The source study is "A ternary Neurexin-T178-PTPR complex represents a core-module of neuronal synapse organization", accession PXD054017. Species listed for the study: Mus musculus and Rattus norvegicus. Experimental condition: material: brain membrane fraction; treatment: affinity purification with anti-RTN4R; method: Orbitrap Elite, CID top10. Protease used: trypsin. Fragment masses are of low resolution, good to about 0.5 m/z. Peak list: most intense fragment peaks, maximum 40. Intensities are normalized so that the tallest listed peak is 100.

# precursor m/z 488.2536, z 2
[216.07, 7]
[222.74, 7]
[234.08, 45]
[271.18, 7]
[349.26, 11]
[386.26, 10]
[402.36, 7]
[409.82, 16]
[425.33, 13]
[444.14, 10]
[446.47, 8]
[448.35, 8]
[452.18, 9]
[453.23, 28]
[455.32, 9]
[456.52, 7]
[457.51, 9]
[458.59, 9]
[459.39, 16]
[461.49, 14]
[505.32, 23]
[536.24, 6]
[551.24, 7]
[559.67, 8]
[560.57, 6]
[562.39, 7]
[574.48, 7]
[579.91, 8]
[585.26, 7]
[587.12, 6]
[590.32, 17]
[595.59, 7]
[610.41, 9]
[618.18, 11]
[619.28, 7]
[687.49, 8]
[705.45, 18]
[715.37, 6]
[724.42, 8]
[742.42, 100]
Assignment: [Formyl]-ELDIKDSK
Match confidence: fairly high
Runners-up: n/a
Precursor error: +0.6 ppm
Cleavages seen: 5 of 7
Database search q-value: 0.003
Observed mass: 974.493 Da
Peak assignments: 234.08: y2 | 271.18: b2 | 349.26: y3 | 386.26: b3 | 409.82: y7^2+ | 590.32: y5 | 610.41: b5-17 | 705.45: y6 | 724.42: b6-18 | 742.42: b6